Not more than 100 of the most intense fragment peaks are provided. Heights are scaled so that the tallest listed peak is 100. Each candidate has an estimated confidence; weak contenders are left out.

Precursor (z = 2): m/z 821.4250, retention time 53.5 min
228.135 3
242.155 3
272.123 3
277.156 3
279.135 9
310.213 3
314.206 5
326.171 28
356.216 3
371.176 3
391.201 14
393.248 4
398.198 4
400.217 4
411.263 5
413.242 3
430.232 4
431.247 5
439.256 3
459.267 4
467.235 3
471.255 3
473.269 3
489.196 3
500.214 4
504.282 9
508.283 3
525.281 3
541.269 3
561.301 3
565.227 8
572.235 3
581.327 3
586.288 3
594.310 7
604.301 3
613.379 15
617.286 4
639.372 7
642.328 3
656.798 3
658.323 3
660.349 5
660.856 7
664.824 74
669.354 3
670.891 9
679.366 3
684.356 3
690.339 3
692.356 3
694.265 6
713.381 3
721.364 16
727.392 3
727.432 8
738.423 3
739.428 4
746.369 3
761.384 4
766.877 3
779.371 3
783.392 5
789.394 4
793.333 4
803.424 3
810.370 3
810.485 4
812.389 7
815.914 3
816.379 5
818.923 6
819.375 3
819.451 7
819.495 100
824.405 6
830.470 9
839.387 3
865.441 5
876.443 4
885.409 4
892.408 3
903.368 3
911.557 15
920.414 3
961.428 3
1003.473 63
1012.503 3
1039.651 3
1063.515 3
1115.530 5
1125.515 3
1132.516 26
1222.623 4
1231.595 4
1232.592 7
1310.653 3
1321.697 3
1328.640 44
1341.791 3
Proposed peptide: SLLPVEPLVEEC[Carbamidomethyl]EK
Confidence: very high, 99%
Other contenders: none close
PTMs: carbamidomethylation on C12
Mass error: +1.4 ppm
Share of listed intensity explained: 40%
Measured neutral mass: 1640.835 Da
Peak annotations:
LPV internal 310.213
b3 314.206
PVE internal 326.171
b4-H2O 393.248
b4 411.263
LPVE internal 439.256
y4 565.227
b6 639.372
y11++ 664.824
y5 694.265
y12++ 721.364
y6 793.333
y8 1003.473
y9 1132.516
y10 1231.595
y10 isotope 1232.592
y11 1328.640

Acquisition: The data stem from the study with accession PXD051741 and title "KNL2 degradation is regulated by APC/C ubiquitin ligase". Organism(s): Arabidopsis thaliana. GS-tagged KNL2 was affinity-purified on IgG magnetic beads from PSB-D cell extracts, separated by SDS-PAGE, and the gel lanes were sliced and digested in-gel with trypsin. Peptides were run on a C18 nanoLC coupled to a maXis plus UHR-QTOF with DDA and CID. Sample details: extract: IgG bead affinity purification, in-gel tryptic digest. Protease for the digest: trypsin. The instrument in this experiment was maXis.